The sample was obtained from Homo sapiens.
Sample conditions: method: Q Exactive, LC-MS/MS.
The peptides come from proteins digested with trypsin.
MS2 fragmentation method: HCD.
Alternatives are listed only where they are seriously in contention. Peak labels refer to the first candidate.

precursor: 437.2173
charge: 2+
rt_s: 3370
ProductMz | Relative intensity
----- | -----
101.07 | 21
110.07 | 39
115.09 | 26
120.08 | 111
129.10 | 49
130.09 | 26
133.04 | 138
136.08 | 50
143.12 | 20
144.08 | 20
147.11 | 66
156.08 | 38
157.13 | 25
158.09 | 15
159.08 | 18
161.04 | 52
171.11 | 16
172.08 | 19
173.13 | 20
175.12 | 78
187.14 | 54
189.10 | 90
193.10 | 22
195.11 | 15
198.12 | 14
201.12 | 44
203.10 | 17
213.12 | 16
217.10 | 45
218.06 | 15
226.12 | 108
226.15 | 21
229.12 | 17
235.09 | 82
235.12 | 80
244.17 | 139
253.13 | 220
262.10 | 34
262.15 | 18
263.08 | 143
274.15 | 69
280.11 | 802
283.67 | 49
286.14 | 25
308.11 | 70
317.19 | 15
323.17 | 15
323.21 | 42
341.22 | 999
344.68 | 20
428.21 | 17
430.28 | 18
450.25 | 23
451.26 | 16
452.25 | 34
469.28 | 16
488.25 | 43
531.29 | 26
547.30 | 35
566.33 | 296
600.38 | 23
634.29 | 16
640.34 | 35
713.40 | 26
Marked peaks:
* 101.07 = Q immonium
* 120.08 = F immonium
* 129.10 = y1-18
* 130.09 = y1-17
* 133.04 = a1
* 147.11 = y1
* 195.11 = internal PP
* 198.12 = internal PQ-28
* 226.12 = internal PQ
* 244.17 = y2
* 280.11 = a2
* 283.67 = y5^2+
* 308.11 = b2
* 323.17 = internal PQP
* 323.21 = y3-18
* 341.22 = y3
* 428.21 = precursor-18^2+
* 451.26 = y4-18
* 452.25 = y4-17
* 469.28 = y4
* 566.33 = y5
* 713.40 = y6
Best match: C(cam)FPQPPK (confident)
Precursor error: -1.6 ppm